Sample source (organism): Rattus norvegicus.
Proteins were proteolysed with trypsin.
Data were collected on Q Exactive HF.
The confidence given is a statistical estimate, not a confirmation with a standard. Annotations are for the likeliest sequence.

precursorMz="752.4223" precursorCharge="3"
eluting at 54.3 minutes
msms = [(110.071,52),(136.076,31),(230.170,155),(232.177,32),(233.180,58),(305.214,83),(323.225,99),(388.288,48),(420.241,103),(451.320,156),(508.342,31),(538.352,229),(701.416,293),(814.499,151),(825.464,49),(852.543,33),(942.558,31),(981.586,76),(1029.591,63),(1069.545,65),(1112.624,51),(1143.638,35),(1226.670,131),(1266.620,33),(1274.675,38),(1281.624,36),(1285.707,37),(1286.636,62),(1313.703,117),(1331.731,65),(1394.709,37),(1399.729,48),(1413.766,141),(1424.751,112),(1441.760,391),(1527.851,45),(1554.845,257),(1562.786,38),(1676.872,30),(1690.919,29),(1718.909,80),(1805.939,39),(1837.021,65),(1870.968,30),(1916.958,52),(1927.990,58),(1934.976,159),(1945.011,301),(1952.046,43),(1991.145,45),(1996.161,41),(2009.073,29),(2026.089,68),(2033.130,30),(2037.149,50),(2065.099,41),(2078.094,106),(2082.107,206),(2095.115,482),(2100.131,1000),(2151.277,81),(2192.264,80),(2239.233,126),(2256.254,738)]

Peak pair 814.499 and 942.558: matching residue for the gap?
Peak-to-peak difference 128.059; matches glutamine (Q), residue mass 128.059.

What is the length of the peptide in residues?
11 residues in total.

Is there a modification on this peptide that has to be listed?
Yes, namely a TMTpro tag on the N-terminus, a TMTpro tag on K2 and a TMTpro tag on K11.

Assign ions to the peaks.
451.320	y1 +K(tmtpro)
538.352	y2 +S
701.416	y3 +Y
814.499	y4 +L
942.558	y5 +Q
1029.591	y6 +S
1143.638	y7 +N
1274.675	y8 +M
420.241	b1 +(tmtpro)-D
852.543	b2 +K(tmtpro)
981.586	b3 +E
1112.624	b4 +M
1226.670	b5 +N
1313.703	b6 +S
1441.760	b7 +Q
1554.845	b8 +L
1285.707	a6
1413.766	a7
136.076	Y immonium
305.214	whole tag

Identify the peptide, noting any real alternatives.
#1 (tmtpro)-DK(tmtpro)EMNSQLYSK(tmtpro): 99%

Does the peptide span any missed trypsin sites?
No cut occurred after K2, so the count is 1.

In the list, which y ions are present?
y1, y2, y3, y4, y5, y6, y7 and y8.

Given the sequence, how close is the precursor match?
Error in ppm: +0.1 (calculated m/z 752.4222).